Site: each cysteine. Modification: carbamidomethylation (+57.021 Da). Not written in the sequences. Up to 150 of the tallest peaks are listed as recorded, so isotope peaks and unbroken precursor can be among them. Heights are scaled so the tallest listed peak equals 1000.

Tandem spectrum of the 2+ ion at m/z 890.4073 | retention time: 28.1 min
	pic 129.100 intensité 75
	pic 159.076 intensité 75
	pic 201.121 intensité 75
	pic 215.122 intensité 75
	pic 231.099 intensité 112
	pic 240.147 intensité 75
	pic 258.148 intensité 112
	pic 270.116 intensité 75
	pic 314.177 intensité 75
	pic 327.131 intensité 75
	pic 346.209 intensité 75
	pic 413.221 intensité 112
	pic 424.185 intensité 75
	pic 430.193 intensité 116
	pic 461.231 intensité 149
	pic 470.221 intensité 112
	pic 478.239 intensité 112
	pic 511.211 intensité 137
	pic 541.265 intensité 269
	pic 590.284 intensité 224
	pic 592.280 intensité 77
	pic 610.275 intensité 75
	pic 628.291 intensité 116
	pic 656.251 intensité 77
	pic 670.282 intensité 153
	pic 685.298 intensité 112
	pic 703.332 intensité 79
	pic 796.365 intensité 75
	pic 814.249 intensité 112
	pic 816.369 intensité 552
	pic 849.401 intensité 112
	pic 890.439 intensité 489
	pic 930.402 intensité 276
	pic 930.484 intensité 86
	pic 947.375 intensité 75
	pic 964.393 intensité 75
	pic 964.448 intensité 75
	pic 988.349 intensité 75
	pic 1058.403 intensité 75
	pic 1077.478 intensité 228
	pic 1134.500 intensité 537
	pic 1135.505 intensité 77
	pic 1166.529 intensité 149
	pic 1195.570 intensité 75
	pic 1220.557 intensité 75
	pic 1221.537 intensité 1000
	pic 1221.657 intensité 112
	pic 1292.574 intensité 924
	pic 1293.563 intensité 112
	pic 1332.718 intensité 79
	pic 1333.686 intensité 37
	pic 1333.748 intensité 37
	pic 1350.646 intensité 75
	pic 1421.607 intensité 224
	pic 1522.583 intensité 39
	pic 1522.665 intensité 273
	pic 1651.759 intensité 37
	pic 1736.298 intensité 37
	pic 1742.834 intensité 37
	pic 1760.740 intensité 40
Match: GTVTEASGFNPEEDAQK (99%)
Mods: none | Monoisotopic mass: 1778.7959 Da | Matched intensity: 60% | Backbone bonds with an ion: 12 of 16
Peaks accounted for: 1221.537 [y11] | 1292.574 [y12] | 816.369 [y7] | 1134.500 [y10] | 930.402 [y8] | 1522.665 [y14] | 541.265 [b6-H2O] | 1077.478 [y9] | 590.284 [y5] | 1421.607 [y13] | 461.231 [y4] | 628.291 [b7-H2O] | 231.099 [int. TE] | 258.148 [b3] | 470.221 [b5-H2O] | 703.332 [b8] | 1135.505 [y10 isotope] | 159.076 [b2] | 346.209 [y3] | 964.448 [b10]

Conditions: Taxon: Cyprinus carpio. Sample conditions: material: skin mucus; treatment: Ichthyophthirius multifiliis exposure by cohabitation; time: 1 day post-exposure; group: exposed 1 day. Protease: trypsin. The instrument was TripleTOF 5600.